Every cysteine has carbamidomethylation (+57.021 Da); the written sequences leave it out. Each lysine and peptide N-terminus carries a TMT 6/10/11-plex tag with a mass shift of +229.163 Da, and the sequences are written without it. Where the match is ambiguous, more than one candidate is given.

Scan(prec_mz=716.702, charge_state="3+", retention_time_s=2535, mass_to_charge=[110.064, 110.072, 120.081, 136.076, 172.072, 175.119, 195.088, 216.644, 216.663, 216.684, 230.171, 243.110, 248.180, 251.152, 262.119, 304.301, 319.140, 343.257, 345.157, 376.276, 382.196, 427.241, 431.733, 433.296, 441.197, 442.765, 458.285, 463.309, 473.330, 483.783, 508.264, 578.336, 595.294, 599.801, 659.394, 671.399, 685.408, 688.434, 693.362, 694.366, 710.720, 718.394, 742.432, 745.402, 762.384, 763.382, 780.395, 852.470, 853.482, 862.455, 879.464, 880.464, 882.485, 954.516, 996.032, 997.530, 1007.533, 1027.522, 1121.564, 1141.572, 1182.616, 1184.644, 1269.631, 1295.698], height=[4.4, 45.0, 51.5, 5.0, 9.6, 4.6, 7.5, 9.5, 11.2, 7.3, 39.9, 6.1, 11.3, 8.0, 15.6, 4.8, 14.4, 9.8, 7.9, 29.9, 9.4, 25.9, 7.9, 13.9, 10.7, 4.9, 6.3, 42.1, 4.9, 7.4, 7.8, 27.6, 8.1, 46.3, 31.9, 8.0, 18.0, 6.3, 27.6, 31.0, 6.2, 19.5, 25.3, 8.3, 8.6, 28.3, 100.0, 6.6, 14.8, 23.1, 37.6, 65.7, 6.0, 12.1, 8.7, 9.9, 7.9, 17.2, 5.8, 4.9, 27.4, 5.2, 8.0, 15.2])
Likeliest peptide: YDSVSVFNGAVSDDSK, 0.99
PTMs: only the fixed ones
Chemical formula: C88[13C]8H148N20[15N]2O33
Calculated mass: 2147.0788 Da
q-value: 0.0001
From protein: Procollagen C-endopeptidase enhancer 1 (Pcolce, O08628)
Residues: 214-229
Precursor neutral mass: 2147.084 Da
Matched peaks: 120.081 (imm(F)); 136.076 (imm(Y)); 172.072 (int NG); 230.171 (whole tag); 243.110 (int NGA); 262.119 (int FN); 319.140 (int FNG); 376.276 (y1); 463.309 (y2); 508.264 (b2); 578.336 (y3); 595.294 (b3); 693.362 (y4); 694.366 (b4); 762.384 (y5-H2O); 763.382 (b5-H2O); 780.395 (y5); 852.470 (a6); 862.455 (b6-H2O); 879.464 (y6); 880.464 (b6); 1027.522 (b7); 1121.564 (y9); 1141.572 (b8); 1269.631 (b10)

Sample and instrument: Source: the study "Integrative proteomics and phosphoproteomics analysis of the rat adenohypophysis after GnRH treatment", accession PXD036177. Sample source (organism): Rattus norvegicus. Sample details: material: adenohypophysis; multiplexed conditions: negative control and GnRH (gonadorelin) treated. The enzyme used for digestion was trypsin. The spectra come from Q Exactive HF, and fragmentation was by HCD.